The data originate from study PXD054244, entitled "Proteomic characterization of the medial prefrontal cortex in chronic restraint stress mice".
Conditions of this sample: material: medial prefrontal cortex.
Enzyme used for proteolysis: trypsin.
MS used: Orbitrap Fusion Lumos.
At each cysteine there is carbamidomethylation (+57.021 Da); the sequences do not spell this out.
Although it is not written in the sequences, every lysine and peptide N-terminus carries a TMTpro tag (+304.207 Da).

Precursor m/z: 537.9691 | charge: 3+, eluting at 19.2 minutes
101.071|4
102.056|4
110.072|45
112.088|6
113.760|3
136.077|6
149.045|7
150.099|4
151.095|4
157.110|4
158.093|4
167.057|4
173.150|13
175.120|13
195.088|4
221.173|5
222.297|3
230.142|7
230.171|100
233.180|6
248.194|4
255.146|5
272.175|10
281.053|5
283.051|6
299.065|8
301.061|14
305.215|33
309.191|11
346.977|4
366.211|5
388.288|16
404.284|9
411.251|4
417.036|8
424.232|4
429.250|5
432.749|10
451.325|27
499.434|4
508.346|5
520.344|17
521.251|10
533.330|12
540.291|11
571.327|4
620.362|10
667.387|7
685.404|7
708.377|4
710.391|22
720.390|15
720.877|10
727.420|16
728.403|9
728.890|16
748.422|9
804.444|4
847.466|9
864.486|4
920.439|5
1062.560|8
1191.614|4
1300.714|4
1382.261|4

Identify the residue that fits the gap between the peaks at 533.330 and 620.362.
Spacing 87.032 -> serine (S), residue mass 87.032.

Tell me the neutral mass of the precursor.
Result 1610.885 Da; calc: (m/z − 1.00728) × 3.

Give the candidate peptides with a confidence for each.
VESQHGIERPR
Chance of being right: 99%

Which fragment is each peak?
mz,ion
101.071,Q immonium
102.056,E immonium
110.072,H immonium
112.088,R-17 immonium
157.110,y1-18
158.093,y1-17
175.120,y1
255.146,y2-17
272.175,y2
305.215,tag ion
404.284,b1
411.251,y3-17
424.232,y7-17^2
432.749,y7^2
533.330,b2
540.291,y9^2
620.362,b3
710.391,y6-17
727.420,y6
748.422,b4
847.466,y7-17
864.486,y7
1062.560,y9-17
1191.614,y10-17

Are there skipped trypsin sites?
No.

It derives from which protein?
Protein piccolo (Pclo, Q9QYX7), residues 3775 to 3785.